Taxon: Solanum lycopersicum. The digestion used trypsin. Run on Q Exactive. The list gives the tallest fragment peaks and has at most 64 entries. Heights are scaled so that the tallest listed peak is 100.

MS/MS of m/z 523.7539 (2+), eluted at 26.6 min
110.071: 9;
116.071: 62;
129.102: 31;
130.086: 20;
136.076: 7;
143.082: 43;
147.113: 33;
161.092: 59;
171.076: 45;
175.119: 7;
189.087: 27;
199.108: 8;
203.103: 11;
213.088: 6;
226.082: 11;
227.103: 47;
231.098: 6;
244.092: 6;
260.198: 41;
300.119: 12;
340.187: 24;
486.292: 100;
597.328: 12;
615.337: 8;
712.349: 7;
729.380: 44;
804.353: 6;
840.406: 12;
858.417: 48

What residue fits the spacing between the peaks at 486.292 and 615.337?
A difference of 129.045 is observed; it matches glutamate (E), residue mass 129.043.

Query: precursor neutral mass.
1045.493 Da, calculated as (m/z − 1.00728) × 2.

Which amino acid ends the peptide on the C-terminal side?
Lysine, written K.

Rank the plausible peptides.
* STENEPEIK (0.99)

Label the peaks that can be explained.
y1 (147.113), y2 (260.198), y4 (486.292), y5 (615.337), y6 (729.380), y7 (858.417), b2 (189.087), y1-H2O (129.102), y1-NH3 (130.086), y5-H2O (597.328), y6-NH3 (712.349), y7-H2O (840.406), b2-H2O (171.076), b3-H2O (300.119), a2 (161.092), int EP-CO (199.108), int TE-CO (203.103), int TE-H2O (213.088), int EN-H2O (226.082), int EP (227.103), int TE (231.098), int EN (244.092), int PEI (340.187)

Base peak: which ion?
The peak at m/z 486.292 is y4: the last 4 residues (PEIK), charge 1+.

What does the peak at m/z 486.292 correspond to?
It is y4 at m/z 486.292: the last 4 residues (PEIK), charge 1+.

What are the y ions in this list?
y1, y2, y4, y5, y6 and y7.